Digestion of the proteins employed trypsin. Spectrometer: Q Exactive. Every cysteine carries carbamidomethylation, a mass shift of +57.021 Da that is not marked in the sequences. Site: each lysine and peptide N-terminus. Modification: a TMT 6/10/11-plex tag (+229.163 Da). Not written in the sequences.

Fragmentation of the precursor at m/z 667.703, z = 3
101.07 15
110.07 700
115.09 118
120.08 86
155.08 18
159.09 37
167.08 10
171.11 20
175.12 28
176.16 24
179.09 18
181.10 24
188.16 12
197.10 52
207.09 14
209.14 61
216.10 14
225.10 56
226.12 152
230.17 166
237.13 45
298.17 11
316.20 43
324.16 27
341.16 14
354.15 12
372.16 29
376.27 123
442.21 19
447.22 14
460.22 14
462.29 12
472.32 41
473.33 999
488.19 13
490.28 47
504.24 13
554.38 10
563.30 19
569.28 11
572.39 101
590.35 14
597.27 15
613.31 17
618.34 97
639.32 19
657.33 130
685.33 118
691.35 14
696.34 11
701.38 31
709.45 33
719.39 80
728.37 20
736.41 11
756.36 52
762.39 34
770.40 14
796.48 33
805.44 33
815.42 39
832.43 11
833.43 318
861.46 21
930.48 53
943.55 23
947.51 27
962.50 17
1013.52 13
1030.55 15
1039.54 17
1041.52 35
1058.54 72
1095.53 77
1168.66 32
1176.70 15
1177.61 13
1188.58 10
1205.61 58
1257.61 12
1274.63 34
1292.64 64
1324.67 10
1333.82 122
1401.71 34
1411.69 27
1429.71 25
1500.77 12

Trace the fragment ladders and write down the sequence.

For the precursor at m/z 667.703 in charge state 3+, the neutral mass is 2000.087 Da.

Here is the y series, read from the C-terminus and starting from water plus a proton (19.018):
y1 376.27: +357.25 = K(+229.16)
y2 473.33: +97.06 = P
y3 572.39: +99.06 = V
y4 709.45: +137.06 = H
y5 796.48: +87.03 = S
y6 943.55: +147.07 = F
y8 1168.66: +225.11 = a gap that may be P + Q (this step gives no order)
From the final y ion to the full peptide (MH+): 832.43 = unidentified residues

b-ion series, N-terminus onward, starting at 1.007 (a proton):
b2 490.28: +489.27 = a gap that may be L/I + M(+15.99), or P + Y, after taking off the terminal +229.16 (this step gives no order)
b3 618.34: +128.06 = Q
b4 719.39: +101.05 = T
b5 833.43: +114.04 = N
b6 930.48: +97.05 = P
b7 1058.54: +128.06 = Q
b8 1205.61: +147.07 = F
b9 1292.64: +87.03 = S
b10 1429.71: +137.07 = H
(MH+ - H2O) less the final b ion: 553.37 = unidentified residues

Partial sequence: {489.27}QTNPQFSHVPK.

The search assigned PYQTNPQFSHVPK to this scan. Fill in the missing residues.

Gap 489.27 -> [+229.1629]-PY (489.279)
Its calculated mass is 2000.089 Da, and the precursor gives 2000.087.

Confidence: 0.99
Annotated peaks: 101.07 [imm(Q)], 110.07 [imm(H)], 120.08 [imm(F)], 197.10 [int SH-CO], 207.09 [int SH-H2O], 209.14 [int HV-CO], 216.10 [int TN], 225.10 [int SH], 226.12 [int PQ], 230.17 [intact tag], 237.13 [int HV], 324.16 [int SHV], 354.15 [int FSH-H2O], 372.16 [int FSH], 376.27 [y1], 460.22 [int PQFS], 462.29 [a2], 473.33 [y2], 490.28 [b2], 554.38 [y3-H2O], 572.39 [y3], 590.35 [a3], 597.27 [int PQFSH], 618.34 [b3], 696.34 [int PQFSHV], 701.38 [b4-H2O], 709.45 [y4], 719.39 [b4], 796.48 [y5], 805.44 [a5], 815.42 [b5-H2O], 833.43 [b5], 930.48 [b6], 943.55 [y6], 1030.55 [a7], 1041.52 [b7-NH3], 1058.54 [b7], 1168.66 [y8], 1188.58 [b8-NH3], 1205.61 [b8], 1274.63 [b9-H2O], 1292.64 [b9], 1401.71 [a10], 1411.69 [b10-H2O], 1429.71 [b10]